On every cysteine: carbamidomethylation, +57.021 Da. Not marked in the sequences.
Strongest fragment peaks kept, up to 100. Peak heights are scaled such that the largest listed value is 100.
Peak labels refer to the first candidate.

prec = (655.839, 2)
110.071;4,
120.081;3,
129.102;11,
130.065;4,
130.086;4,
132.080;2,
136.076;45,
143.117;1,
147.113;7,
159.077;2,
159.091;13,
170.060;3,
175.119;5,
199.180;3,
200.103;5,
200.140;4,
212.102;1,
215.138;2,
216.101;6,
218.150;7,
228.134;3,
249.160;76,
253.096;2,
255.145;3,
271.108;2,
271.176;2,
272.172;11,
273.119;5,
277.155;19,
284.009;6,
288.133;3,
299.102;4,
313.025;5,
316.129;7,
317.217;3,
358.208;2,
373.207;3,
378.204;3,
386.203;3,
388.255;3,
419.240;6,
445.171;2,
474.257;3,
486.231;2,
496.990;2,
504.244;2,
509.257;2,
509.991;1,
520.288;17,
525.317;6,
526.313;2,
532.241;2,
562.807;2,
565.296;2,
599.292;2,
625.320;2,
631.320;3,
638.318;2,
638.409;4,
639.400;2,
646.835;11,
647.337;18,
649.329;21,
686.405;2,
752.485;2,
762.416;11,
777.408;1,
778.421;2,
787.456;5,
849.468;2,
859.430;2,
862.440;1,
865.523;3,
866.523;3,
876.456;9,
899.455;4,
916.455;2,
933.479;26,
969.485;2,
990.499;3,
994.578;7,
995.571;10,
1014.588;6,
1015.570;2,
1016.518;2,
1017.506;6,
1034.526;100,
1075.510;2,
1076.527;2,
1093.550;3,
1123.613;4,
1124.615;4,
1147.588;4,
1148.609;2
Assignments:
- 175.119: y1 +R
- 272.172: y2 +P
- 419.240: y3 +F
- 520.288: y4 +T
- 649.329: y5 +E
- 762.416: y6 +L
- 876.456: y7 +N
- 933.479: y8 +G
- 1034.526: y9 +T
- 277.155: b2 +YI
- 378.204: b3 +T
- 255.145: y2-NH3
- 631.320: y5-H2O
- 859.430: y7-NH3
- 916.455: y8-NH3
- 1016.518: y9-H2O
- 1017.506: y9-NH3
- 509.257: y9-NH3²⁺
- 532.241: b5-NH3
- 249.160: a2
- 646.835: precursor-H2O²⁺
- 159.077: int TG
- 200.140: int NL-CO
- 215.138: int IT
- 228.134: int NL
- 273.119: int TGN
- 386.203: int ITGN
- 120.081: imm(F)
- 136.076: imm(Y)
Shortlist:
#1 YITGNLETFPR, high
Elemental formula: C60H91N15O18; Intensity explained: 63%; Source protein: Protein sel-1 homolog 3 (SEL1L3, Q68CR1); Location: 845-855; Protein's organism: Homo sapiens; Measured neutral mass: 1309.663 Da; Residues the ladder does not order: Y1-I2

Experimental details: Organism(s): Homo sapiens. Acquired with HCD fragmentation.